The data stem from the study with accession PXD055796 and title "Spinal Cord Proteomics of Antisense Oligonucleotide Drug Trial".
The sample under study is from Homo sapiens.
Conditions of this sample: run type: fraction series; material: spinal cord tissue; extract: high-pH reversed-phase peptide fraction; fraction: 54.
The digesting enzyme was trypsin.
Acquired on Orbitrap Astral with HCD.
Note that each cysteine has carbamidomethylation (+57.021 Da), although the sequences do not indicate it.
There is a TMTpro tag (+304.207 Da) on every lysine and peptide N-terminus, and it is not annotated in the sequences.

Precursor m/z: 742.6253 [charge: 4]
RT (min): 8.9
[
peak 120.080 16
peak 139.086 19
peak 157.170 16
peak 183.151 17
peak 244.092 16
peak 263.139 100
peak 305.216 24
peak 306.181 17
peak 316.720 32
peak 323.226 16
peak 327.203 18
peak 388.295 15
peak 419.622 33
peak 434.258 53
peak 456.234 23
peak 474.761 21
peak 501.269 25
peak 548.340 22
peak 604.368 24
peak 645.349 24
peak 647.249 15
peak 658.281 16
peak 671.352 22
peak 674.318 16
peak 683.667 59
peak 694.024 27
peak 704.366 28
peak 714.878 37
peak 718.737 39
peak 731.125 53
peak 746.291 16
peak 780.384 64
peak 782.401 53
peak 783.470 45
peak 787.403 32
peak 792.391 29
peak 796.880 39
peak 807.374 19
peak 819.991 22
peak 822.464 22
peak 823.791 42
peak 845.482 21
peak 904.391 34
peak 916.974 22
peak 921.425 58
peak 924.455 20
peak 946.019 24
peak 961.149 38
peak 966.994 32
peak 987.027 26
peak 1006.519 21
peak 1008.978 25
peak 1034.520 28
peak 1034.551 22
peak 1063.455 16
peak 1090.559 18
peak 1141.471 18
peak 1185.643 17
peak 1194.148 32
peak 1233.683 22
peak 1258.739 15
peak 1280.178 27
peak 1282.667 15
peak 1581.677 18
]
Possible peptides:
1. ENGSDNLPSSAGSGDKPLSDPAPF	0.60
2. anything else	0.40
Fragment annotation:
  263.139 y2
  434.258 b1
  807.374 b5
  921.425 b6
  1034.520 b7
  904.391 b6-NH3
  1006.519 a7
  120.080 imm(F)
  305.216 cleaved tag